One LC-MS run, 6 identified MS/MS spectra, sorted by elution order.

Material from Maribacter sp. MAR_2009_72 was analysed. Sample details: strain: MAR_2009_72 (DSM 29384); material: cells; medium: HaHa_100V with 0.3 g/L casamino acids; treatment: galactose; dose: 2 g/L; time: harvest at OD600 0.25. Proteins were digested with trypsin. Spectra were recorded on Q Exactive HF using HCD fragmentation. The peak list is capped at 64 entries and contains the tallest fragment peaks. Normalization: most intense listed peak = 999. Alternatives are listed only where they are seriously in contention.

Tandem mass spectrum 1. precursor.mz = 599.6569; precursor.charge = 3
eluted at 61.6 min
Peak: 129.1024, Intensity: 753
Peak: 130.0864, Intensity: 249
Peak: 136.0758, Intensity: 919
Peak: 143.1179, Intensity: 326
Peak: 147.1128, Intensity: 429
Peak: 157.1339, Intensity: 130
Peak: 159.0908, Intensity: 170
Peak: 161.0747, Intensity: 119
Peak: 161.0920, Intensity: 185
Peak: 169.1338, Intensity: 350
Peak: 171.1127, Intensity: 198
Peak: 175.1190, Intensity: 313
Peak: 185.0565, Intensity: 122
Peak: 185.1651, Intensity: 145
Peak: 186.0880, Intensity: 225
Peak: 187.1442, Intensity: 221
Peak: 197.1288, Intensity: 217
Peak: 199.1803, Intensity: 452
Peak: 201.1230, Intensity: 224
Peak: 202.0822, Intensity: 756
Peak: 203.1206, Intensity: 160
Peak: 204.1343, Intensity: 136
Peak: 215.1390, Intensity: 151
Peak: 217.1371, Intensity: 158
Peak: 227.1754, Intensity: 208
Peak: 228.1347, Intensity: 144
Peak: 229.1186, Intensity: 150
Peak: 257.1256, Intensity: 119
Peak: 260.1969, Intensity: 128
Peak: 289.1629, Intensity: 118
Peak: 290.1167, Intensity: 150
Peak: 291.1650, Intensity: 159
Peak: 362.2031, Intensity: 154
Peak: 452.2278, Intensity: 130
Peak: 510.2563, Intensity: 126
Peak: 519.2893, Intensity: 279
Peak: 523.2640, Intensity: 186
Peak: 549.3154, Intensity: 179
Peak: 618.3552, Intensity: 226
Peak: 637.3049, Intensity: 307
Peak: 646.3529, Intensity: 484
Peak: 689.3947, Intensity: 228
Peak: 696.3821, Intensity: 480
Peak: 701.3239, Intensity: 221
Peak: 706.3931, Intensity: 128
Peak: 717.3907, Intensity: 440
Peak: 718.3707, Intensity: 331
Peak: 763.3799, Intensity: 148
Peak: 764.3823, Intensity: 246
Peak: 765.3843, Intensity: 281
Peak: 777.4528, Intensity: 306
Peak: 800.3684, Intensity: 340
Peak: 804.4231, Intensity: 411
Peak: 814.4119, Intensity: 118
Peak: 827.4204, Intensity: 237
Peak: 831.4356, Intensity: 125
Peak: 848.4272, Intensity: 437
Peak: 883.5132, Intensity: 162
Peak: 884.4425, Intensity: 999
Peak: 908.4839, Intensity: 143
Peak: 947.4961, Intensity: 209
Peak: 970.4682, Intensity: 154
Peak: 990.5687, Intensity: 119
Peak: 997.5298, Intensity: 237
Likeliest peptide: LKGEWVLGIYNAYNR selected as M+1 - 99%
Elemental formula: C84H126N22O22
Precursor neutral mass: 1795.949 Da (M+1 peak)
Ion assignments: 175.1190 = y1, 289.1629 = y2, 452.2278 = y3, 523.2640 = y4, 637.3049 = y5, 800.3684 = y6, 970.4682 = y8, 883.5132 = b8, 696.3821 = b6-NH3, 136.0758 = immonium Y, 159.0908 = immonium W

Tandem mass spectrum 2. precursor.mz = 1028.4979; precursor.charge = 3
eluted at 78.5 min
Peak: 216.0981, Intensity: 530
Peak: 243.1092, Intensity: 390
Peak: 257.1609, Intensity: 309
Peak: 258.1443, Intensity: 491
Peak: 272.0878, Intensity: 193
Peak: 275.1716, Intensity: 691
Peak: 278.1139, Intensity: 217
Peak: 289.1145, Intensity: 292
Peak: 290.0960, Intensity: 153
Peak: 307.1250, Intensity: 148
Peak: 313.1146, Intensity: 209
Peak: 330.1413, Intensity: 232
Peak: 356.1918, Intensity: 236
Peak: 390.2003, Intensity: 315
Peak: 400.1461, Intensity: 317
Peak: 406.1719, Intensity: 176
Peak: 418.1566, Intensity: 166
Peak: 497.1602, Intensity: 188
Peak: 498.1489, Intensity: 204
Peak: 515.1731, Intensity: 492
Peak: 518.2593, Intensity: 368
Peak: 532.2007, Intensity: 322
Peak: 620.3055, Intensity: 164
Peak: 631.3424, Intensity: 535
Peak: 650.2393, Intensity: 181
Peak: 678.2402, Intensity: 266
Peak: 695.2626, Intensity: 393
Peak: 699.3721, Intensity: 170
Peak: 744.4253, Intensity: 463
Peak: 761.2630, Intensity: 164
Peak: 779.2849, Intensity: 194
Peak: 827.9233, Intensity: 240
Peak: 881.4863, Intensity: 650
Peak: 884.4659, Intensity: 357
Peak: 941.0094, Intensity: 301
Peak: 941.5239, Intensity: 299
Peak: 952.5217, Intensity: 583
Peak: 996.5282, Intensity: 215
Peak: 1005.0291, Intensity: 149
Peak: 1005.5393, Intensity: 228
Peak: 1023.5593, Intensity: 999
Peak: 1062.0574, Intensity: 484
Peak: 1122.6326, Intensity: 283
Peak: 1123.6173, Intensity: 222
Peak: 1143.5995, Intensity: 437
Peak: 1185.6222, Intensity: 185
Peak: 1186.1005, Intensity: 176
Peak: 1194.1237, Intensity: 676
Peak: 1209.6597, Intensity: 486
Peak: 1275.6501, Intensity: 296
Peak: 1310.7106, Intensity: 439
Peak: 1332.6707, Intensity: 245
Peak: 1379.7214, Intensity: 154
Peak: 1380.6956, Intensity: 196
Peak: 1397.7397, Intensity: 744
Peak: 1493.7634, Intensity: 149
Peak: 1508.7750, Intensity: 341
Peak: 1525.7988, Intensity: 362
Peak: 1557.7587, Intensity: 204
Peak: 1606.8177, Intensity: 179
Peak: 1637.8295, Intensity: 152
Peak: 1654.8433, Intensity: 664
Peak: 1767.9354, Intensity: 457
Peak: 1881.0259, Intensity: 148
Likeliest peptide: SDSQNYTYNQLLEQSTSVAAHLLQDQK selected as M+2 - 99%
Elemental formula: C131H205N37O49
Precursor neutral mass: 3082.472 Da (M+2 peak)
Ion assignments: 275.1716 = y2, 390.2003 = y3, 518.2593 = y4, 631.3424 = y5, 744.4253 = y6, 881.4863 = y7, 952.5217 = y8, 1023.5593 = y9, 1122.6326 = y10, 1209.6597 = y11, 1310.7106 = y12, 1397.7397 = y13, 699.3721 = y13^2+, 1525.7988 = y14, 1654.8433 = y15, 827.9233 = y15^2+, 1767.9354 = y16, 884.4659 = y16^2+, 1881.0259 = y17, 941.0094 = y17^2+, 1005.0291 = y18^2+, 1062.0574 = y19^2+, 1143.5995 = y20^2+, 1194.1237 = y21^2+, 1275.6501 = y22^2+, 1332.6707 = y23^2+, 290.0960 = b3, 418.1566 = b4, 532.2007 = b5, 695.2626 = b6, 257.1609 = y2-H2O, 258.1443 = y2-NH3, 1005.5393 = y9-H2O, 1379.7214 = y13-H2O, 1508.7750 = y14-NH3, 1637.8295 = y15-NH3, 996.5282 = y18-NH3^2+, 272.0878 = b3-H2O, 400.1461 = b4-H2O, 515.1731 = b5-NH3, 678.2402 = b6-NH3, 779.2849 = b7-NH3, 216.0981 = int. SQ, 243.1092 = int. QN, 278.1139 = int. NY, 330.1413 = int. SQN, 356.1918 = int. NQL, 406.1719 = int. QNY

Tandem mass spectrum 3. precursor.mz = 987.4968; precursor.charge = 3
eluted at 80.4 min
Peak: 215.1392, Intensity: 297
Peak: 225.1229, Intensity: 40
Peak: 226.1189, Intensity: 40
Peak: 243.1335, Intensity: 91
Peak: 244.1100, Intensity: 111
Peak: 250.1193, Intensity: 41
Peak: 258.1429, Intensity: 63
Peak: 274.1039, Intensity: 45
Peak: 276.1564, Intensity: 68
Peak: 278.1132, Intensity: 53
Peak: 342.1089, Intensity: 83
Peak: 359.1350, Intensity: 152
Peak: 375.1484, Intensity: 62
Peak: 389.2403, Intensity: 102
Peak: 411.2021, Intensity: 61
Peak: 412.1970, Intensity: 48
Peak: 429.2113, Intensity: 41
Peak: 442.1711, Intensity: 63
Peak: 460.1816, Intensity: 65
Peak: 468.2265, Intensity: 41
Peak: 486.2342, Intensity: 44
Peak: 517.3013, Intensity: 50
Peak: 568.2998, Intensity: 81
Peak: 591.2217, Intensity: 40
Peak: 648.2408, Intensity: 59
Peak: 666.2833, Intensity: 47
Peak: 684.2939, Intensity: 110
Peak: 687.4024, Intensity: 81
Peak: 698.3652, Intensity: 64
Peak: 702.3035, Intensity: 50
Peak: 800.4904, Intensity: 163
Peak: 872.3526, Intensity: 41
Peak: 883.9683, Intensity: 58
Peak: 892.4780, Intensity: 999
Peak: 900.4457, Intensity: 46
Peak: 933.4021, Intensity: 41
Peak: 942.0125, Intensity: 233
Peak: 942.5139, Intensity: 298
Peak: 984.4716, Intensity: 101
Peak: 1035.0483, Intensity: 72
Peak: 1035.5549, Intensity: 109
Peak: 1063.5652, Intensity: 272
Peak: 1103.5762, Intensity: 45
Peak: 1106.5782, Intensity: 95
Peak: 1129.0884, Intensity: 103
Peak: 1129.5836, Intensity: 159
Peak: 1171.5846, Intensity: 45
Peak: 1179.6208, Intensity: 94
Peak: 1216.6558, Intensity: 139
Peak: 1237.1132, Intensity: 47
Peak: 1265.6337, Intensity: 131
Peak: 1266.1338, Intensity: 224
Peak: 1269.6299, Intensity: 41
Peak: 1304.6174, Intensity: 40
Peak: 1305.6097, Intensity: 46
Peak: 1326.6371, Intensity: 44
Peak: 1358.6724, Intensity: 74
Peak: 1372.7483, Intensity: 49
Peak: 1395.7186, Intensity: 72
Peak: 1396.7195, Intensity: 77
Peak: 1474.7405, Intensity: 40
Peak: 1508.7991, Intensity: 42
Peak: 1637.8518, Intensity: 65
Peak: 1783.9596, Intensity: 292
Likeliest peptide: EIWGDTMGWVPWQRPGFDLGLQLEK selected as M+2 - 99%
Elemental formula: C138H200N34O37S
Protein match: Bifunctional aldolase/short-chain dehydrogenase (V1I91_01265, A0ABU7INZ4)
Precursor neutral mass: 2959.469 Da (M+2 peak)
Ion assignments: 276.1564 = y2, 389.2403 = y3, 517.3013 = y4, 687.4024 = y6, 800.4904 = y7, 1216.6558 = y11, 1372.7483 = y12, 1783.9596 = y15, 892.4780 = y15^2+, 942.0125 = y16^2+, 1035.0483 = y17^2+, 1063.5652 = y18^2+, 1129.0884 = y19^2+, 1179.6208 = y20^2+, 1237.1132 = y21^2+, 1265.6337 = y22^2+, 1358.6724 = y23^2+, 243.1335 = b2, 429.2113 = b3, 486.2342 = b4, 702.3035 = b6, 258.1429 = y2-H2O, 883.9683 = y15-NH3^2+, 225.1229 = b2-H2O, 411.2021 = b3-H2O, 468.2265 = b4-H2O, 684.2939 = b6-H2O, 872.3526 = b8-H2O, 215.1392 = a2, 244.1100 = int. WG, 274.1039 = int. GDT, 359.1350 = int. WGD, 375.1484 = int. MGW, 412.1970 = int. PWQ, 460.1816 = int. WGDT, 568.2998 = int. PWQR, 942.5139 = y16^2+ iso1, 1035.5549 = y17^2+ iso1, 1129.5836 = y19^2+ iso1, 1266.1338 = y22^2+ iso1

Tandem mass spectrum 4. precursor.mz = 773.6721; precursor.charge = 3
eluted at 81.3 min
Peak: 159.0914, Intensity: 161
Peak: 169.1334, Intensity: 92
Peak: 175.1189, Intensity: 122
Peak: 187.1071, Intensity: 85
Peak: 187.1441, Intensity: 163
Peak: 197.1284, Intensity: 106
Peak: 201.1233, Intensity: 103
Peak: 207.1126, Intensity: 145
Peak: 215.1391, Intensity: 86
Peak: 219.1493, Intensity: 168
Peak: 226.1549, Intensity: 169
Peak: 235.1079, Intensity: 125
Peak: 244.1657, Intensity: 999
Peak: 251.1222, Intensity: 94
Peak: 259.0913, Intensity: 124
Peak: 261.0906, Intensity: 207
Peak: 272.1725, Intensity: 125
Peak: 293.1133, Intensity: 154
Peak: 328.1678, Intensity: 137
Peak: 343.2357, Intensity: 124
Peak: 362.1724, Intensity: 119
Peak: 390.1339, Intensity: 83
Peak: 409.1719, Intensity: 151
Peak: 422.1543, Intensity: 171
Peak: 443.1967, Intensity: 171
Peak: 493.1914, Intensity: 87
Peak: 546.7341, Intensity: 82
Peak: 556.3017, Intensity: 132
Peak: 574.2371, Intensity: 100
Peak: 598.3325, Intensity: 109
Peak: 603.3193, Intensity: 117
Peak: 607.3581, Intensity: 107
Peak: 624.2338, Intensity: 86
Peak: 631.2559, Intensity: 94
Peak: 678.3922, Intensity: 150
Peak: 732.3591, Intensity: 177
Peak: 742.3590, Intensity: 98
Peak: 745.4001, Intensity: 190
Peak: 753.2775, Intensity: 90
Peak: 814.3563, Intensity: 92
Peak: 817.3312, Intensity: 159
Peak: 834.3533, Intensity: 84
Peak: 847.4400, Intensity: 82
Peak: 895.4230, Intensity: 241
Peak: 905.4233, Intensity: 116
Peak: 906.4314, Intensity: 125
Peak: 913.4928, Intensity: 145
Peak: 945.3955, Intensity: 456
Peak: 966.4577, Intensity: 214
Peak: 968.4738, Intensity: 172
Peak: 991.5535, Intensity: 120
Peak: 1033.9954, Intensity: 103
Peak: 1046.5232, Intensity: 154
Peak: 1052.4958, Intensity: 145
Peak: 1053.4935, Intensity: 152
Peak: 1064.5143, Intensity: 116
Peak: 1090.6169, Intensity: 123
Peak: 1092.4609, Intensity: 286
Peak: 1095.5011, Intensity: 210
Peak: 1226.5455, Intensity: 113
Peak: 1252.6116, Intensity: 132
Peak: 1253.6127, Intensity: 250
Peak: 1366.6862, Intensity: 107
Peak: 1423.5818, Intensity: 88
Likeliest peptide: MPVMDGWQFMEAYEEMVPK selected as M+1 - 98%
Elemental formula: C104H152N22O30S4
Precursor neutral mass: 2317.994 Da (M+1 peak)
Ion assignments: 244.1657 = y2, 343.2357 = y3, 603.3193 = y5, 732.3591 = y6, 895.4230 = y7, 966.4577 = y8, 1095.5011 = y9, 1226.5455 = y10, 328.1678 = b3, 574.2371 = b5, 631.2559 = b6, 817.3312 = b7, 945.3955 = b8, 1092.4609 = b9, 1423.5818 = b12, 226.1549 = y2-H2O, 390.1339 = int. EEM, 422.1543 = int. YEE, 443.1967 = int. PVMD, 493.1914 = int. EAYE, 159.0914 = immonium W

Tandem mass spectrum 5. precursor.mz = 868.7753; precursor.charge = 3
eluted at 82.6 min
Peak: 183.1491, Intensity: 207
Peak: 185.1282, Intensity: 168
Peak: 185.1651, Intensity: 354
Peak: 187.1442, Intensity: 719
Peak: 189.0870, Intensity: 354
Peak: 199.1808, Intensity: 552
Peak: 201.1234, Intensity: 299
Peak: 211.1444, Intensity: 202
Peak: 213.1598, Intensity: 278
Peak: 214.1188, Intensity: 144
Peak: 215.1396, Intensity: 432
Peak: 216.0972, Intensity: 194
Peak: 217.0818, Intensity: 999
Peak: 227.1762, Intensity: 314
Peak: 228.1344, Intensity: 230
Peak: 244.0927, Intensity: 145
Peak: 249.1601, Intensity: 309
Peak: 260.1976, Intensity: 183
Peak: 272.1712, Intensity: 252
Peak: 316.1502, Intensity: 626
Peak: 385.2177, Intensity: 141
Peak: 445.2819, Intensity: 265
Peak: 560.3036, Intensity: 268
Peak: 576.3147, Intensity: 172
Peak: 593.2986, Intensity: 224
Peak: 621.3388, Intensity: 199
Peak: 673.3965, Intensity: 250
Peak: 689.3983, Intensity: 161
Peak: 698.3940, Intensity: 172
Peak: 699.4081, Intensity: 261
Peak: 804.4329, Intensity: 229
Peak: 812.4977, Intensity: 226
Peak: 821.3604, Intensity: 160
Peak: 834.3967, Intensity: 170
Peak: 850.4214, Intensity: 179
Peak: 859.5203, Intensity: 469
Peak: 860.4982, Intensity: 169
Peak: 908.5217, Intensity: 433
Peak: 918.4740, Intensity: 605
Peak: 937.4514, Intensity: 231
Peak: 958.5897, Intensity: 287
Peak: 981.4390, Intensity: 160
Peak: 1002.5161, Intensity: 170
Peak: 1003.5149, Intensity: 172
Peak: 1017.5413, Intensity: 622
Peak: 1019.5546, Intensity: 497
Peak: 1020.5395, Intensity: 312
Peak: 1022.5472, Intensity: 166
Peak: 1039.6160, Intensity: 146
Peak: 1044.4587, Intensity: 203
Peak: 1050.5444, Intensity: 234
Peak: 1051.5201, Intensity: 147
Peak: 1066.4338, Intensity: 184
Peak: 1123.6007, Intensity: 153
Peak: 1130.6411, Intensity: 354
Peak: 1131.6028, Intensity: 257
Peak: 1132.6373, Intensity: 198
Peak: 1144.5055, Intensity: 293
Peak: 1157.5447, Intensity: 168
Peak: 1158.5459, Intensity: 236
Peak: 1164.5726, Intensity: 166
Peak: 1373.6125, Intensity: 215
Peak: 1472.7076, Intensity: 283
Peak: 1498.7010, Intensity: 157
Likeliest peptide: SEVLANEMHFTNVIVNMLDNAIK selected as M+2 - 99%
Elemental formula: C113H184N30O36S2
Precursor neutral mass: 2603.304 Da (M+2 peak)
Ion assignments: 260.1976 = y2, 445.2819 = y4, 560.3036 = y5, 673.3965 = y6, 804.4329 = y7, 918.4740 = y8, 1017.5413 = y9, 1130.6411 = y10, 217.0818 = b2, 316.1502 = b3, 1158.5459 = b10, 1373.6125 = b12, 1472.7076 = b13, 834.3967 = b15-NH3^2+, 189.0870 = a2

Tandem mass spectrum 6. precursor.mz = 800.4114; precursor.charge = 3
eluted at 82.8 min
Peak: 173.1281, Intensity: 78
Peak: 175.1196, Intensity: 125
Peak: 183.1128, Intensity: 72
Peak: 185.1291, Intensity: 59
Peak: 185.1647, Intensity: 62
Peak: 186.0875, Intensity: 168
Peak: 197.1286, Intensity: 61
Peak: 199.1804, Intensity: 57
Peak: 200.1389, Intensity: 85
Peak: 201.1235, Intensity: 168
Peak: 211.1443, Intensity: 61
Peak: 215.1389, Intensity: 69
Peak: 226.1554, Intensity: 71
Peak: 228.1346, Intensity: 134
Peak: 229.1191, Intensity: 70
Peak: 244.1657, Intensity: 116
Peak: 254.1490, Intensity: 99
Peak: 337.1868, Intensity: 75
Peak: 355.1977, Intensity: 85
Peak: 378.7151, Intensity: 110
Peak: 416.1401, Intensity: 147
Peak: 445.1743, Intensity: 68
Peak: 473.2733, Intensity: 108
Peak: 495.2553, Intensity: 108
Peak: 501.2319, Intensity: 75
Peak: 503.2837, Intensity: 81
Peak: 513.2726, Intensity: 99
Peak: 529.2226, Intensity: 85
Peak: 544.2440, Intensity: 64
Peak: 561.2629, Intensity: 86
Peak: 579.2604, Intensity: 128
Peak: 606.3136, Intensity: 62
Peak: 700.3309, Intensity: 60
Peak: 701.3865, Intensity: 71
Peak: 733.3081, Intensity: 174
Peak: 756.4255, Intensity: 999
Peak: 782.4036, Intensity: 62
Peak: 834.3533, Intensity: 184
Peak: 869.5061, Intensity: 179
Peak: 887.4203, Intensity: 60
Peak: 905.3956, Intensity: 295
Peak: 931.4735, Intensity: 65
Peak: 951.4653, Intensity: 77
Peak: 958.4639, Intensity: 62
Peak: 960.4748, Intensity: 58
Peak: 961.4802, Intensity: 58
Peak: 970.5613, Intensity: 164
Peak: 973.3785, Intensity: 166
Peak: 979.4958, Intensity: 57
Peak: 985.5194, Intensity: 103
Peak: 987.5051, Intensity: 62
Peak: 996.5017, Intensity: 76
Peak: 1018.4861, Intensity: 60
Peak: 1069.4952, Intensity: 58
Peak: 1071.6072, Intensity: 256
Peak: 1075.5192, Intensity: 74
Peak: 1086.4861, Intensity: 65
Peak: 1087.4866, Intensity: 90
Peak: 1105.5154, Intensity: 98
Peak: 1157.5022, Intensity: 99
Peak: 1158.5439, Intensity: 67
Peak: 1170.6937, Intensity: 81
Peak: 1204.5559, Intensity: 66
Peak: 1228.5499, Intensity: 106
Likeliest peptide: NADDIWEEIAAVTTLPGVTSAPK selected as M+1 - 99%
Elemental formula: C106H168N26O37
Precursor neutral mass: 2398.212 Da (M+1 peak)
Ion assignments: 244.1657 = y2, 503.2837 = y5, 756.4255 = y8, 378.7151 = y8^2+, 869.5061 = y9, 970.5613 = y10, 1071.6072 = y11, 1170.6937 = y12, 186.0875 = b2, 416.1401 = b4, 529.2226 = b5, 973.3785 = b8, 1086.4861 = b9, 1157.5022 = b10, 1228.5499 = b11, 226.1554 = y2-H2O, 501.2319 = a5, 254.1490 = int. PGV, 355.1977 = int. PGVT, 445.1743 = int. WEE, 544.2440 = int. DIWE, 1087.4866 = b9 iso1